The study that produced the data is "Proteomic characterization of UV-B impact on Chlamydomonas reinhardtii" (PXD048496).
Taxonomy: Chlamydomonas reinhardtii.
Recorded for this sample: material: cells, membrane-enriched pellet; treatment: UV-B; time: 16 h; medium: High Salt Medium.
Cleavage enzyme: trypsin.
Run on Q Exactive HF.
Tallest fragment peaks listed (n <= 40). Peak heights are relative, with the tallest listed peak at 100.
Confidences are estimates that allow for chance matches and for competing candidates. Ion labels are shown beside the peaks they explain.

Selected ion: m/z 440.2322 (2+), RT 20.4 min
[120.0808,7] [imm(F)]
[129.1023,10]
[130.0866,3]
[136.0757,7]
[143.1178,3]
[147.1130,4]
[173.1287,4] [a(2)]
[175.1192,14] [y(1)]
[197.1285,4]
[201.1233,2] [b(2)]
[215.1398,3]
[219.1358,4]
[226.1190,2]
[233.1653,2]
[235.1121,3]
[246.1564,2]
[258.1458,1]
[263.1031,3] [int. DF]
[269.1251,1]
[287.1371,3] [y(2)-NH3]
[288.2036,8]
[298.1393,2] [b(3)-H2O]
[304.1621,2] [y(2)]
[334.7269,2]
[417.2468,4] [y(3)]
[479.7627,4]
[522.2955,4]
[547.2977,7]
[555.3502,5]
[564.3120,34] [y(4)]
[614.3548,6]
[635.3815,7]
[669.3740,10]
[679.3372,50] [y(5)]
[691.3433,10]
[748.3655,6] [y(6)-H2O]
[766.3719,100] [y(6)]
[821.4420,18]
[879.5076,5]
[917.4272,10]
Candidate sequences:
1. LSDFIER - high
PTMs: none; Molecular formula: C39H62N10O13; Mass error: +0.1 ppm; Matched intensity: 61%; Bond coverage: 6 of 6; From protein: RNA helicase (CHLRE_10g427700v5, A0A2K3D9L7); Protein positions: 301-307; Taxon: Chlamydomonas reinhardtii; Neutral mass: 878.450 Da; Residues the ladder does not order: none